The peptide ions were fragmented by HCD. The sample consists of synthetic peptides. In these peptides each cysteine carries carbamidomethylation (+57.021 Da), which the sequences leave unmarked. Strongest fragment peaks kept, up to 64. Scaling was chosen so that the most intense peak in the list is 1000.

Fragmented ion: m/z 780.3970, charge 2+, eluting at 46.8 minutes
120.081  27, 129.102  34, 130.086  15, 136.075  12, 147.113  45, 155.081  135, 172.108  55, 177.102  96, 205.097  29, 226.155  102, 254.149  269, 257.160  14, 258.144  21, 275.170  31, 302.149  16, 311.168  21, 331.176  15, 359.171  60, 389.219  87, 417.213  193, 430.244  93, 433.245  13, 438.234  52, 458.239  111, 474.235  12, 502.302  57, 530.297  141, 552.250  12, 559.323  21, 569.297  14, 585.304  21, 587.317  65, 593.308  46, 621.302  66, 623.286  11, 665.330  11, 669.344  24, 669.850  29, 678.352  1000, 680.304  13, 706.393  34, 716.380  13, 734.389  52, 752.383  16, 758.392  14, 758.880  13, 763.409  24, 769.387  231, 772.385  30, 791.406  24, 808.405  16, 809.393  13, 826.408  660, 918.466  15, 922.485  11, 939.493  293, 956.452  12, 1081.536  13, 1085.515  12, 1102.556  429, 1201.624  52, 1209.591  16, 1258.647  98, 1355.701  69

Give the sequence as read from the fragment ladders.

Converting the precursor at m/z 780.3970 (2+) to neutral mass gives 1558.779 Da.

In the y series, reading runs from the C-terminus and begins at water plus a proton (19.018):
y1 147.113: +128.095 = K
y2 275.170: +128.057 = Q
y3 438.234: +163.064 = Y
y4 585.304: +147.070 = F
y6 769.387: +184.083 = a mass that would fit P + S
y7 826.408: +57.021 = G
y8 939.493: +113.085 = L/I
y9 1102.556: +163.063 = Y
y10 1201.624: +99.068 = V
y11 1258.647: +57.023 = G
y12 1355.701: +97.054 = P
Delta (MH+ - last y): 204.09 = a mass that would fit F + G

b series, read from the N-terminus, beginning at a proton (1.007):
b2 205.097: +204.090 = a mass that would fit F + G
b3 302.149: +97.052 = P
b4 359.171: +57.022 = G
b5 458.239: +99.068 = V
b6 621.302: +163.063 = Y
b7 734.389: +113.087 = L/I
b8 791.406: +57.017 = G

So far the sequence reads [gap 204.090]PGVYLG[gap 184.083]FYQK, with masses in place of the unread parts. Mass does not tell L from I, so L stands for either.

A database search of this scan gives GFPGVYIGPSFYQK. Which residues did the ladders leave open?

The gap of 204.090 is GF, calculated 204.090.
The gap of 184.083 is PS, calculated 184.085.
The whole peptide comes to 1558.782 Da, against 1558.779 measured.

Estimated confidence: almost certain, 99%
Fragment ions:
imm. F 120.081
y1-H2O 129.102
y1-NH3 130.086
imm. Y 136.075
y1 147.113
PG internal 155.081
a2 177.102
b2 205.097
PGV internal 254.149
y2-H2O 257.160
y2-NH3 258.144
y2 275.170
b3 302.149
a4 331.176
b4 359.171
PGVY internal 417.213
a5 430.244
GVYI internal 433.245
y3 438.234
b5 458.239
PGVYI internal 530.297
y4 585.304
PGVYIG internal 587.317
a6 593.308
b6 621.302
PSFYQ internal 623.286
y12-H2O 2+ 669.344
y12-H2O 2+ 13C 669.850
y12 2+ 678.352
a7 706.393
b7-H2O 716.380
b7 734.389
a8 763.409
y6 769.387
b8 791.406
y7-H2O 808.405
y7 826.408
y8 939.493
y9 1102.556
y10 1201.624
y11 1258.647
y12 1355.701